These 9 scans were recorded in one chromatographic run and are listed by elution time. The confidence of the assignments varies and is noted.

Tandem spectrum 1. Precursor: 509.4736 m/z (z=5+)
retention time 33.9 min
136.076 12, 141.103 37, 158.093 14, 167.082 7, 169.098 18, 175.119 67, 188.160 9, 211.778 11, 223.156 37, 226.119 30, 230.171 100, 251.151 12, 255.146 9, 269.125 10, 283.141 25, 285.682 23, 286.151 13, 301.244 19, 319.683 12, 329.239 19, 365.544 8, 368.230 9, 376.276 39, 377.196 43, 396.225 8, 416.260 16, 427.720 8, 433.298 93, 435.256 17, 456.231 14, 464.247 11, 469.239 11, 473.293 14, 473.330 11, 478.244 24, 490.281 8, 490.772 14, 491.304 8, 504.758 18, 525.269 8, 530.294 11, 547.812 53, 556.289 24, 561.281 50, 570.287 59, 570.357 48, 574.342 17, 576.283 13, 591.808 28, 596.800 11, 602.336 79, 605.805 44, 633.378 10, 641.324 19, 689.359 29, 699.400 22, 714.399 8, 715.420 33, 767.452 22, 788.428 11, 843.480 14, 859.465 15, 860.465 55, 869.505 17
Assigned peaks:
141.103 → int(AP-CO)
169.098 → int(AP)
226.119 → int(PQ)
230.171 → intact tag
283.141 → int(PQG)
285.682 → y3²⁺
319.683 → b3²⁺
365.544 → y8³⁺
376.276 → y1
377.196 → b4²⁺
396.225 → int(PQGL)
427.720 → b5²⁺
433.298 → y2
435.256 → y6²⁺
469.239 → b6-H2O²⁺
478.244 → b6²⁺
490.281 → y7-H2O²⁺
490.772 → y7-NH3²⁺
525.269 → int(PQGLE)
530.294 → y14³⁺
547.812 → y8²⁺
561.281 → b8-H2O²⁺
570.287 → b8²⁺
570.357 → y3
596.800 → b9-H2O²⁺
605.805 → b9²⁺
641.324 → b10²⁺
699.400 → y4
869.505 → y6
Likeliest peptide: [TMT6plex]-HRDDTTP[Oxidation]AAAPAPQGLEHGK[TMT6plex] (prob. 0.75); other (prob. 0.25)

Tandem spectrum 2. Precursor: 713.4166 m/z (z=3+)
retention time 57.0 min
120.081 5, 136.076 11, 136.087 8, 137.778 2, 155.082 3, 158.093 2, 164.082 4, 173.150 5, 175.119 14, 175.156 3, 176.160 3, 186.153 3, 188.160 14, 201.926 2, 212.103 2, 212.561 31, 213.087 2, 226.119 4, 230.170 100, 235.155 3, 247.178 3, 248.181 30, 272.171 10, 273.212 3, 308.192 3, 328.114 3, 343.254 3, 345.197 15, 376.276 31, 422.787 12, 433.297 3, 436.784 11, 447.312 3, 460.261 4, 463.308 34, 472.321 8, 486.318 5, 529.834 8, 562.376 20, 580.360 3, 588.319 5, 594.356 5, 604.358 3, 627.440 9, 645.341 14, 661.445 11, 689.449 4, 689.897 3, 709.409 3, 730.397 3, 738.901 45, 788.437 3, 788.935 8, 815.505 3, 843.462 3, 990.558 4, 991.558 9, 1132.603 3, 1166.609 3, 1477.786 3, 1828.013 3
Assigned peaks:
230.170 → intact tag
345.197 → b1
376.276 → y1
436.784 → b4²⁺
460.261 → y11³⁺
463.308 → y2
486.318 → b5²⁺
529.834 → b6²⁺
562.376 → y3
594.356 → b7²⁺
627.440 → int(GK[TMT6plex]LV)
661.445 → y4
738.901 → b10²⁺
788.437 → b11²⁺
788.935 → b11²⁺ iso1
1166.609 → y9
Likeliest peptide: [TMT6plex]-DGK[TMT6plex]LVSESSDVVSK[TMT6plex] picked at isotope +1 (prob. 0.99)

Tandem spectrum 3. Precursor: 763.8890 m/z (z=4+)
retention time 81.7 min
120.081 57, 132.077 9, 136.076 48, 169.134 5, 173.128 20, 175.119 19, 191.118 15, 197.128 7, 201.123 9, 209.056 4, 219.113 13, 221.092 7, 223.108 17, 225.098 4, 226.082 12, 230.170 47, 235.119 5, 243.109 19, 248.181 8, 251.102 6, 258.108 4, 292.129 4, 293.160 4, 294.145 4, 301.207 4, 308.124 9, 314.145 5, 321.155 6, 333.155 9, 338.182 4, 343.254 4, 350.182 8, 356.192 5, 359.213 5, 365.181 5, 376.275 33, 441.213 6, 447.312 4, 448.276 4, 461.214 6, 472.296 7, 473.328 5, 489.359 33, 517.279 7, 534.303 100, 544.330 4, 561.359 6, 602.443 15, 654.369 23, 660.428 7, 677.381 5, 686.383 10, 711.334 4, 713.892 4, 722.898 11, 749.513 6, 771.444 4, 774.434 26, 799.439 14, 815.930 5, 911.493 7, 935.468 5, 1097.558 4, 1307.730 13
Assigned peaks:
120.081 → imm F
136.076 → imm Y
169.134 → int(PV-CO)
173.128 → int(LS-CO)
175.119 → y1
191.118 → a2
197.128 → int(PV)
201.123 → int(LS)
219.113 → b2
221.092 → int(YG)
223.108 → int(SY-CO)
230.170 → intact tag
235.119 → int(HP)
243.109 → int(NQ)
251.102 → int(SY)
258.108 → int(GAE)
292.129 → int(YGA)
308.124 → int(SYG)
314.145 → int(ANQ)
321.155 → y2-NH3
333.155 → b3
338.182 → y2
356.192 → int(NQI)
461.214 → b4
517.279 → y4-NH3
534.303 → y4
654.369 → y9²⁺
677.381 → int(GFK[TMT6plex]D)
713.892 → y10-H2O²⁺
722.898 → y10²⁺
774.434 → int(PGFK[TMT6plex]D)
815.930 → y12²⁺
1307.730 → y9
Likeliest peptide: FANQILSYGAELDADHPGFK[TMT6plex]DPVYR (prob. 0.90)

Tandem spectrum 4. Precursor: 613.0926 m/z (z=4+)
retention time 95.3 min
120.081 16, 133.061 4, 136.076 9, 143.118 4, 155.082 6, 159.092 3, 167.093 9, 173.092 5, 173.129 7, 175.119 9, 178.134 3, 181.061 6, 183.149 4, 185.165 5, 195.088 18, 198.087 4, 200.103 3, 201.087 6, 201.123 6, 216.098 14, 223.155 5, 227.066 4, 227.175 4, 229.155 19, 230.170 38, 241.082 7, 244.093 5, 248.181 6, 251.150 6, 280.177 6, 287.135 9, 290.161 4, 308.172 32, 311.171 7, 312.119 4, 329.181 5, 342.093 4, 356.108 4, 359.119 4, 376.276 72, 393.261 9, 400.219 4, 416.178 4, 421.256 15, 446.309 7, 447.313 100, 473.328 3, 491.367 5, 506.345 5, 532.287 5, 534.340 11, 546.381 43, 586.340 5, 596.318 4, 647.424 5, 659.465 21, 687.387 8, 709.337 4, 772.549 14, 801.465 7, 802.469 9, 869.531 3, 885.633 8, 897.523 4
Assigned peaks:
167.093 → int(GH-CO)
173.092 → int(AE-CO)
173.129 → a2
195.088 → int(GH)
198.087 → int(SQ-H2O)
200.103 → int(QA)
201.087 → int(AE)
201.123 → b2
216.098 → int(SQ)
223.155 → int(HL-CO)
227.175 → int(LL)
230.170 → intact tag
244.093 → int(DQ)
251.150 → int(HL)
287.135 → int(SQA)
308.172 → int(LGH)
311.171 → b3-H2O
329.181 → b3
359.119 → int(DDQ)
376.276 → y1
400.219 → b4
416.178 → int(SQAE)
421.256 → int(LLGH)
447.313 → y2
546.381 → y3
659.465 → y4
772.549 → y5
885.633 → y6
Likeliest peptide: ISQAEEDDQQLLGHLLLVAK[TMT6plex] (prob. 0.90)

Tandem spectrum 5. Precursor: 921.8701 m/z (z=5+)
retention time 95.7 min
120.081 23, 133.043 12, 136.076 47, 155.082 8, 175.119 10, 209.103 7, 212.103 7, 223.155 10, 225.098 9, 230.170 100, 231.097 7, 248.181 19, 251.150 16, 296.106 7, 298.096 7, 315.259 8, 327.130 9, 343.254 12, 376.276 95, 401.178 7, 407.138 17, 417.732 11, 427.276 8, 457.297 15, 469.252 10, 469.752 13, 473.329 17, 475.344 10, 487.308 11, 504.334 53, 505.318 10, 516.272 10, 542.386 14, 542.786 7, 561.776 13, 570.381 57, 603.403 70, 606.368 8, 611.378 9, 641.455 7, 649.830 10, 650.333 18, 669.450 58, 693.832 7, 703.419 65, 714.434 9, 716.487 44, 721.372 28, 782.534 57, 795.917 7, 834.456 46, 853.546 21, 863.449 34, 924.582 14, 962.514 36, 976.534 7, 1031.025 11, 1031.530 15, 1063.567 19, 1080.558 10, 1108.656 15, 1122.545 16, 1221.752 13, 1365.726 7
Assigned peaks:
133.043 → imm C(cam)
136.076 → imm Y
209.103 → int(AH)
212.103 → int(PN)
223.155 → int(HL-CO)
225.098 → int(SH)
230.170 → intact tag
251.150 → int(HL)
298.096 → int(C[Carbamidomethyl]H)
315.259 → a1
327.130 → int(PND)
343.254 → b1
376.276 → y1
427.276 → y5²⁺
457.297 → b3
487.308 → y2-NH3
504.334 → y2
542.386 → a4
570.381 → b4
603.403 → y3
611.378 → y9²⁺
641.455 → a5
669.450 → b5
716.487 → y4
782.534 → b6
795.917 → b13²⁺
853.546 → y5
924.582 → y6
1031.025 → b17²⁺
1031.530 → b17²⁺ iso1
1080.558 → b18²⁺
1108.656 → b9
1221.752 → y9
Likeliest peptide: [TMT6plex]-LGGIVLPNDGQC[Carbamidomethyl]HLENNVYTMSHYYDYPSIAHLVQK[TMT6plex] picked at isotope +1 (prob. 0.90)

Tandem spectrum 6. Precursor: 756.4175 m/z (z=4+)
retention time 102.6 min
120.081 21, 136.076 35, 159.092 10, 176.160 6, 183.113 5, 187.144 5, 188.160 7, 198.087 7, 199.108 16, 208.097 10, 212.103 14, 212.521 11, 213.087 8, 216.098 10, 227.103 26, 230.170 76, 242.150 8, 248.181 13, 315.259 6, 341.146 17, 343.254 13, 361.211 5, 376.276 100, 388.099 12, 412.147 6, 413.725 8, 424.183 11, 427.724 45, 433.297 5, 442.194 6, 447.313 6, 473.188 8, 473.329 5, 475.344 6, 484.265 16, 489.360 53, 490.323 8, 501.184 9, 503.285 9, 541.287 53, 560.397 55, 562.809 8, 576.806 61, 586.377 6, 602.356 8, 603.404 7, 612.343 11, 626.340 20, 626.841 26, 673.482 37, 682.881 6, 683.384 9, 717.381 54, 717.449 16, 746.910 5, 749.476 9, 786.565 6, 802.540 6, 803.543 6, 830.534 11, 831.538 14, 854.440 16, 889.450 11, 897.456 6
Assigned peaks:
198.087 → int(NT-H2O)
199.108 → int(PE-CO)
213.087 → int(DP)
216.098 → int(NT)
227.103 → int(PE)
230.170 → intact tag
242.150 → int(LQ)
341.146 → int(PEN)
361.211 → b1
376.276 → y1
427.724 → b6²⁺
442.194 → int(PENT)
484.265 → b7²⁺
489.360 → y2
503.285 → b3
541.287 → b8²⁺
560.397 → y3
576.806 → b9²⁺
602.356 → b4
626.340 → b10²⁺
626.841 → b10²⁺ iso1
673.482 → y4
682.881 → b11²⁺
683.384 → b11²⁺ iso1
717.381 → b5
746.910 → b12²⁺
786.565 → y5
854.440 → b6
897.456 → b15²⁺
Likeliest peptide: [TMT6plex]-MAAVDHINAVLQEGDPENTLLALK[TMT6plex] picked at isotope +2 (prob. 0.80); [TMT6plex]-MAAVDHINAVLQEGDPEN[Deamidated]TLLALK[TMT6plex] picked at isotope +1 (prob. 0.15)
A deamidated peptide is hard to tell from a heavier isotope of the unmodified one.

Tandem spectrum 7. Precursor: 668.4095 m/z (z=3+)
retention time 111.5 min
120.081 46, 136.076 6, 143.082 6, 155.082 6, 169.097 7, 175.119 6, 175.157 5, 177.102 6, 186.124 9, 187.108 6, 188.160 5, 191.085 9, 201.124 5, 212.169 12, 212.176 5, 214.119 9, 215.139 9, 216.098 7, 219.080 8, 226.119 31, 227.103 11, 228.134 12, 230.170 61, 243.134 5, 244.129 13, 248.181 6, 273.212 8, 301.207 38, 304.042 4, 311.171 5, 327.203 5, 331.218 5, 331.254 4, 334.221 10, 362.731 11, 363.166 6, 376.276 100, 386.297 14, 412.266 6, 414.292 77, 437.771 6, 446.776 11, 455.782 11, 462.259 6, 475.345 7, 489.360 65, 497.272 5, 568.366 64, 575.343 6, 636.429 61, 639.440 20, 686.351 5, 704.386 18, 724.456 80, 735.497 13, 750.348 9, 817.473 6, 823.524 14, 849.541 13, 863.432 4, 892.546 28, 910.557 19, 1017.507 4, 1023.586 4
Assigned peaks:
120.081 → imm F
155.082 → int(PG)
169.097 → int(VS-H2O)
186.124 → int(NV-CO)
187.108 → int(VS)
191.085 → int(SM-CO)
214.119 → int(NV)
219.080 → int(SM)
226.119 → int(GVS-H2O)
228.134 → int(LN)
230.170 → intact tag
244.129 → int(GVS)
273.212 → a1
301.207 → b1
311.171 → int(PGVG)
327.203 → int(LNV)
376.276 → y1
386.297 → a2
414.292 → b2
489.360 → y2
497.272 → int(PGVGVS)
568.366 → b4
636.429 → y3
724.456 → b6
735.497 → y4
823.524 → b7
849.541 → y5
892.546 → b8-H2O
910.557 → b8
1023.586 → b9-H2O
Likeliest peptide: [TMT6plex]-ALPGVGVSMLNVFLK[TMT6plex] (prob. 0.99)

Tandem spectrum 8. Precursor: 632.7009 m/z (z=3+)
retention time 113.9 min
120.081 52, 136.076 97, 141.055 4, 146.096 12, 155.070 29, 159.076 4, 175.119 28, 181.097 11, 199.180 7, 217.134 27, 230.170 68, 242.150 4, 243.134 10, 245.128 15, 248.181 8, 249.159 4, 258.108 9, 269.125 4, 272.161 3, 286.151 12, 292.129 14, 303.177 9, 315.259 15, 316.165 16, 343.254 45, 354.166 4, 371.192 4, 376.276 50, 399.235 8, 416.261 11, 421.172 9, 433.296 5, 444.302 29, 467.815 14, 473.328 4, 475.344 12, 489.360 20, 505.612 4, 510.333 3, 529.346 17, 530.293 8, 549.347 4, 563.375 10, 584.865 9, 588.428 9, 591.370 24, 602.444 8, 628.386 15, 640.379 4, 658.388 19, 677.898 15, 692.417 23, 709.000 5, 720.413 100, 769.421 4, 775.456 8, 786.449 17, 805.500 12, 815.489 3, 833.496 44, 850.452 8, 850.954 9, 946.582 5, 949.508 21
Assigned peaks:
120.081 → imm F
136.076 → imm Y
175.119 → y1
230.170 → intact tag
242.150 → int(LQ)
243.134 → int(EL)
258.108 → int(QE)
286.151 → y2-NH3
292.129 → int(YQ)
303.177 → y2
315.259 → a1
343.254 → b1
371.192 → int(QEL)
399.235 → y3-NH3
416.261 → y3
421.172 → int(YQE)
444.302 → b2
529.346 → y4
563.375 → a3
591.370 → b3
640.379 → y5-H2O
658.388 → y5
692.417 → a4
720.413 → b4
769.421 → y6-NH3
786.449 → y6
805.500 → a5
815.489 → b5-H2O
833.496 → b5
946.582 → b6
949.508 → y7
Likeliest peptide: [TMT6plex]-ITFELIYQELLQR picked at isotope +1 (prob. 0.99)

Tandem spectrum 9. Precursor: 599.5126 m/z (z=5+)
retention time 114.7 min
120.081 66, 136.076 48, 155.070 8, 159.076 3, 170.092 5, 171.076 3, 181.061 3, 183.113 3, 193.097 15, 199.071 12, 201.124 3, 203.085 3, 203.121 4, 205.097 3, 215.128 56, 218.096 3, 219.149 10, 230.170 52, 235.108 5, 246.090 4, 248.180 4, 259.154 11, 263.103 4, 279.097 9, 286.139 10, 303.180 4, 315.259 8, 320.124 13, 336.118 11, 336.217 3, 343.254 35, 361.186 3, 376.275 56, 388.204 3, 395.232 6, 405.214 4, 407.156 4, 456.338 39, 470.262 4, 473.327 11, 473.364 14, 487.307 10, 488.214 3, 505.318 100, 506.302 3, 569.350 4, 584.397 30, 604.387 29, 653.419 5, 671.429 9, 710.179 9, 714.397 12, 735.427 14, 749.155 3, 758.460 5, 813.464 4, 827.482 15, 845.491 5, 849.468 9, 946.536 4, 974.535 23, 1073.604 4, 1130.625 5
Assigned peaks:
120.081 → imm F
136.076 → imm Y
203.085 → int(AM)
218.096 → int(NM-CO)
230.170 → intact tag
235.108 → int(DF-CO)
246.090 → int(NM)
263.103 → int(DF)
279.097 → int(YD)
286.139 → int(EVG)
315.259 → a1
320.124 → int(GDF)
336.118 → int(GYD)
343.254 → b1
361.186 → int(FVN)
376.275 → y1
407.156 → int(GYDA)
456.338 → b2
487.307 → y2-H2O
505.318 → y2
584.397 → b3
604.387 → y3
653.419 → b4-H2O
671.429 → b4
735.427 → y4
758.460 → b5
827.482 → b6-H2O
845.491 → b6
849.468 → y5
946.536 → a7
974.535 → b7
1073.604 → b8
1130.625 → b9
Likeliest peptide: [TMT6plex]-ILQSSSEVGYDAMLGDFVNMVEK[TMT6plex] picked at isotope +3 (prob. 0.99)

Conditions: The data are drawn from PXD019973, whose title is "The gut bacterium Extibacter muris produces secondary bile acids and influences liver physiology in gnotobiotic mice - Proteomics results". The sample was obtained from Mus musculus. The sample: material: liver. The protein sample was treated with trypsin for digestion. MS instrument: Q Exactive HF.